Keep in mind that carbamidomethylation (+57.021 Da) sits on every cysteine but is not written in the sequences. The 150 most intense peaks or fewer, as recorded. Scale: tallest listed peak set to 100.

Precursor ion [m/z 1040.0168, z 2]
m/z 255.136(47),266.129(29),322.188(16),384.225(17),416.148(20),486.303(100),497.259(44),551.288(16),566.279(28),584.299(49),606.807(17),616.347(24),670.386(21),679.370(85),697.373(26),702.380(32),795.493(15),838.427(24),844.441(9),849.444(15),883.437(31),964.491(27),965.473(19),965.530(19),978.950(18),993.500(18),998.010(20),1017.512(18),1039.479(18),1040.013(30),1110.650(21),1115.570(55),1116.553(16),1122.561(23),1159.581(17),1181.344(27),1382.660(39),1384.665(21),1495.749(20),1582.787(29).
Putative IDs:
#1 (+26)-VEIESLFDGVDFSEPLTR [good]
PTMs: an acetaldehyde adduct on the N-terminus
Bonds covered: 9 of 17
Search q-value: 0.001
Measured neutral mass: 2078.019 Da
Fragment matches:
486.303 → y_4
679.370 → b_6-H2O
1115.570 → b_10
584.299 → b_5
255.136 → b_2
497.259 → b_4
1382.660 → y_12
702.380 → y_6
1582.787 → y_14
566.279 → b_5-H2O
964.491 → y_8
697.373 → b_6
1495.749 → y_13
849.444 → y_7
844.441 → b_7

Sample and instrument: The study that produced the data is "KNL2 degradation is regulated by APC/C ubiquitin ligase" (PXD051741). Sample source (organism): Arabidopsis thaliana. The sample: extract: IgG bead affinity purification, in-gel tryptic digest. Enzyme used for proteolysis: trypsin. MS instrument: maXis.